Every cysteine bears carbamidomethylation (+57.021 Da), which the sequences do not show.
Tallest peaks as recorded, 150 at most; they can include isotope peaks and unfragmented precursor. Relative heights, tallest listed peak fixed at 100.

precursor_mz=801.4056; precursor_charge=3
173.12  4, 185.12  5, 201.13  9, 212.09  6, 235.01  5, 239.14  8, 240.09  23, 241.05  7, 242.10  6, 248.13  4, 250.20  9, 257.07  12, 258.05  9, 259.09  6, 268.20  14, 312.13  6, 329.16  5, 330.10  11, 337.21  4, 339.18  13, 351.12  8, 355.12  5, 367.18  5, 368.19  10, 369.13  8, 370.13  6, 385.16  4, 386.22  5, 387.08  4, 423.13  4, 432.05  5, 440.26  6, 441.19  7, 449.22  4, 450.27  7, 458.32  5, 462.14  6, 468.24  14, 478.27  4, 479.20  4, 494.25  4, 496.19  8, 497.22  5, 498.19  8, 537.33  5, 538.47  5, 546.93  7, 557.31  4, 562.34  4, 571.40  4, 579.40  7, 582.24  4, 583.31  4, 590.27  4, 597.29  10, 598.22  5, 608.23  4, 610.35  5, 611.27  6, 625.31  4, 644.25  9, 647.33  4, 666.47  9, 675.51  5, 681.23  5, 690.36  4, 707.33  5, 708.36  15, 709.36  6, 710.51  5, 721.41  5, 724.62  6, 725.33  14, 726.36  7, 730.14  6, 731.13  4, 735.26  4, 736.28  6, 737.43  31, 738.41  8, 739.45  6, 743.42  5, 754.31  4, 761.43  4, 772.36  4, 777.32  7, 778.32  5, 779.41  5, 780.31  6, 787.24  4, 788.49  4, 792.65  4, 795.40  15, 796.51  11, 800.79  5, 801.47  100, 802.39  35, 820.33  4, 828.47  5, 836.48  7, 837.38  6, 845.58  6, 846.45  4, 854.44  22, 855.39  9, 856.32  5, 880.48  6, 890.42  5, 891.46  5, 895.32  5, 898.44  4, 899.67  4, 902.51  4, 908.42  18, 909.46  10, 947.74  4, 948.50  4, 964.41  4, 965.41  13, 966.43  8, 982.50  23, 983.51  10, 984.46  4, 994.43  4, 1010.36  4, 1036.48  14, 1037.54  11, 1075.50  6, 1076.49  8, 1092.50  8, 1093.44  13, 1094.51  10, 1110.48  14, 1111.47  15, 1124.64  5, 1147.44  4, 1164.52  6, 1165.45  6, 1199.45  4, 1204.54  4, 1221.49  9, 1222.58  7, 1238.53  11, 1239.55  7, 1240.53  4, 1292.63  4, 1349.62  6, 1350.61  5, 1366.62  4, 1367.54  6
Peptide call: LK[Label:13C(6)15N(2)]EAEESLQQQQQEQEEALK[Label:13C(6)15N(2)] (99%)
Modified residues: a heavy SILAC label on K2 and a heavy SILAC label on K20; Formula: C87[13C]12H164N24[15N]4O40; Calculated monoisotopic mass: 2401.1944 Da; Precursor mass error: +0.3 ppm; Explained intensity: 28%; Cleavages seen: 16 of 19; Measured neutral mass: 2401.195 Da; Order not shown by the fragments: L1-K2, E3-A4
Annotated peaks: 268.20 y2, 339.18 y3, 468.24 y4, 597.29 y5, 725.33 y6, 854.44 y7, 982.50 y8, 1110.48 y9, 1238.53 y10, 1366.62 y11, 250.20 b2, 450.27 b4, 708.36 b6, 795.40 b7, 908.42 b8, 1036.48 b9, 1164.52 b10, 1292.63 b11, 1124.64 b19(2+), 707.33 y6-H2O, 964.41 y8-H2O, 1092.50 y9-H2O, 690.36 b6-H2O, 777.32 b7-H2O, 890.42 b8-H2O, 598.22 y5 13C, 709.36 b6 13C, 726.36 y6 13C, 855.39 y7 13C, 909.46 b8 13C, 983.51 y8 13C, 1037.54 b9 13C, 1239.55 y10 13C

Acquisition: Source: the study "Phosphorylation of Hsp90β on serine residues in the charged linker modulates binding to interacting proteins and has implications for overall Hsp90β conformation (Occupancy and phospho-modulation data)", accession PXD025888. The sample was prepared from Homo sapiens. Instrument of acquisition: Orbitrap Fusion. Fragments were measured at unit resolution, so match them within 0.5 m/z.